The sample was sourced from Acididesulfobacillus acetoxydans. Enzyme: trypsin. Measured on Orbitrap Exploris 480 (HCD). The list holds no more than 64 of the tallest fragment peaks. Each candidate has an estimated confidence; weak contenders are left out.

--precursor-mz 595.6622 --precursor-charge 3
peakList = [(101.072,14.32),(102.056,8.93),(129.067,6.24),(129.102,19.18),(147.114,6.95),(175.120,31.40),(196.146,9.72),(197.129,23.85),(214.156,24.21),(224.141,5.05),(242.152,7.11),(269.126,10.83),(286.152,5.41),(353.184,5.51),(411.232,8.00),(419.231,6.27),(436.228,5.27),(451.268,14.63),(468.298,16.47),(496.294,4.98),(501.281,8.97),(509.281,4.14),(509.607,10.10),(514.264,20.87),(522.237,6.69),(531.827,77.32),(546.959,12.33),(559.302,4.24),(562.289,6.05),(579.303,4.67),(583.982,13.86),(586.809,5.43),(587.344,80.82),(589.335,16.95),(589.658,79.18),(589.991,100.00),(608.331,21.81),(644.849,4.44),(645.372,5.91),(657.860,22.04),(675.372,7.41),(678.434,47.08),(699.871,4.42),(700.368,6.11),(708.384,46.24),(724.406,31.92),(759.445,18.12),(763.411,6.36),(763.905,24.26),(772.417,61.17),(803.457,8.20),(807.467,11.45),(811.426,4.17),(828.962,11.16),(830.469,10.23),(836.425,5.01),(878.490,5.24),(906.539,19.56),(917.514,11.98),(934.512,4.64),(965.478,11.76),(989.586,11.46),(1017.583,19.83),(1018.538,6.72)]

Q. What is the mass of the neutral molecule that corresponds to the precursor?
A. Taking the proton mass 1.00728 off the m/z and then multiplying by 3 gives 1783.965 Da.

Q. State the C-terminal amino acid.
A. That is lysine (K).

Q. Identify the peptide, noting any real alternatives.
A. QIQTVVDRAEAREAAK
ID confidence: high, 99%
Could also be: none

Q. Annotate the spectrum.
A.
101.072  a1
102.056  Imm-E
129.102  y1-H2O
147.114  y1
214.156  a2
224.141  b2-H2O
242.152  b2
353.184  b3-NH3
501.281  y9(2+)
562.289  b10-NH3(2+)
589.658  precursor-H2O(3+)
589.991  precursor-NH3(3+)
608.331  y11(2+)
645.372  y6
657.860  y12(2+)
675.372  b12-H2O(2+)
699.871  y13-NH3(2+)
700.368  y13-NH3(2+) M+1
708.384  y13(2+)
763.411  y14-H2O(2+)
763.905  y14-NH3(2+)
772.417  y14(2+)
811.426  b15-NH3(2+)
828.962  y15(2+)
Likely interfering peptide: ERVEPLPPVR [z=2] - y1 175.120, b2 286.152, y4 468.298, b4 514.264, y6 678.434, b6 724.406, b9 1017.583